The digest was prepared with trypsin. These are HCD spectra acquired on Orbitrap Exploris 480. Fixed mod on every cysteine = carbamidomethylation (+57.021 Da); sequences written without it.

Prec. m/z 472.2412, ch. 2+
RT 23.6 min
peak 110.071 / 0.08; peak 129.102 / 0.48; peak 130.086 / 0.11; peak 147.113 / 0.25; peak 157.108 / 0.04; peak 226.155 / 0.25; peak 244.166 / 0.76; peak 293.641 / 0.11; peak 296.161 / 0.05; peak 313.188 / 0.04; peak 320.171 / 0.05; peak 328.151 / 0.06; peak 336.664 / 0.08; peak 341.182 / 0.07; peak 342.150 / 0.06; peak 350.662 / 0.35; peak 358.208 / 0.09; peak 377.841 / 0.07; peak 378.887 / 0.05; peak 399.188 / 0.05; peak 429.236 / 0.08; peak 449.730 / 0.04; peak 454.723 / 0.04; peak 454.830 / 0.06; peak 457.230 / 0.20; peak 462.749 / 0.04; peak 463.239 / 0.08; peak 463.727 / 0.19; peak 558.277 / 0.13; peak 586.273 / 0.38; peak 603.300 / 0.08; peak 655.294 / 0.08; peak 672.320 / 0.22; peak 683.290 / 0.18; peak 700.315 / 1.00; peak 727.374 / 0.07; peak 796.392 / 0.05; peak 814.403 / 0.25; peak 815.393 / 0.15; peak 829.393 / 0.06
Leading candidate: RYHENPK
Probability: 0.98
Next best: -
Modified residues: none
Elemental formula: C41H62N14O12
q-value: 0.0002
Observed mass: 942.468 Da
Peptide ends: one end was not made by the enzyme
Peak assignments:
b5	700.315
y2	244.166
y1-H2O	129.102
b4	586.273
b5^2	350.662
y2-H2O	226.155
y1	147.113
a5	672.320
b3	457.230
precursor-NH3^2	463.727
b5-NH3	683.290
a4	558.277
b4^2	293.641
y1-NH3	130.086
y3	358.208
a3	429.236
Imm-H	110.071
precursor-H2O^2	463.239
y3-NH3	341.182
b5-NH3^2	342.150
b6^2	399.188
b2	320.171